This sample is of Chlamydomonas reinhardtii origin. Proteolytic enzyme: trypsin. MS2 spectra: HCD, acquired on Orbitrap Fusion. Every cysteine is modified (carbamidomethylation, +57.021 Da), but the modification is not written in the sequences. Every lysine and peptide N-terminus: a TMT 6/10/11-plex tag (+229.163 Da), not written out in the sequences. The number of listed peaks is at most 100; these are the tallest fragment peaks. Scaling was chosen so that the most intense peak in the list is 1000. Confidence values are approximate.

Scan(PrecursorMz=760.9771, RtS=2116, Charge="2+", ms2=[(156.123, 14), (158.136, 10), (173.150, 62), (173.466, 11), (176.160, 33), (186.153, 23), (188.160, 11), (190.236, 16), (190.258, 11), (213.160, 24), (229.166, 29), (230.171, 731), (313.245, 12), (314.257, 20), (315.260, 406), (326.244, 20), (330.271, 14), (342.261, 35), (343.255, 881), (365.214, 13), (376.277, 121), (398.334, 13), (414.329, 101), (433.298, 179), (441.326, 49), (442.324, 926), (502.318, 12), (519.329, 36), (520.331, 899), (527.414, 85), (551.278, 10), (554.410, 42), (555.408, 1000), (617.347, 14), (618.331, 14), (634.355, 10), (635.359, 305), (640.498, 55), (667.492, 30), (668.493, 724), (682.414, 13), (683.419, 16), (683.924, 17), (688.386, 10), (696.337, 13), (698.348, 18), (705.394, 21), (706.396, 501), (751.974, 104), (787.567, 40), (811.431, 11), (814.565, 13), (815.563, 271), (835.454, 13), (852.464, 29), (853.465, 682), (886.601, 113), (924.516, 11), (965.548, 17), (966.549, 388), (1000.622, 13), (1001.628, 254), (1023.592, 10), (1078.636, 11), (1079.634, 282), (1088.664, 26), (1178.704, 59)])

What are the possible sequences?
IVLLFADSGK (0.99)

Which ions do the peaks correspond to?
{"213.160": "internal-VL", "230.171": "whole tag", "315.260": "a1", "326.244": "internal-VLL", "343.255": "b1", "376.277": "y1", "414.329": "a2", "433.298": "y2", "442.324": "b2", "502.318": "y3-H2O", "520.331": "y3", "527.414": "a3", "555.408": "b3", "617.347": "y4-H2O", "618.331": "y4-NH3", "635.359": "y4", "640.498": "a4", "668.493": "b4", "688.386": "y5-H2O", "706.396": "y5", "751.974": "parent-H2O(2+)", "787.567": "a5", "815.563": "b5", "835.454": "y6-H2O", "853.465": "y6", "886.601": "b6", "966.549": "y7", "1001.628": "b7", "1079.634": "y8", "1088.664": "b8", "1178.704": "y9"}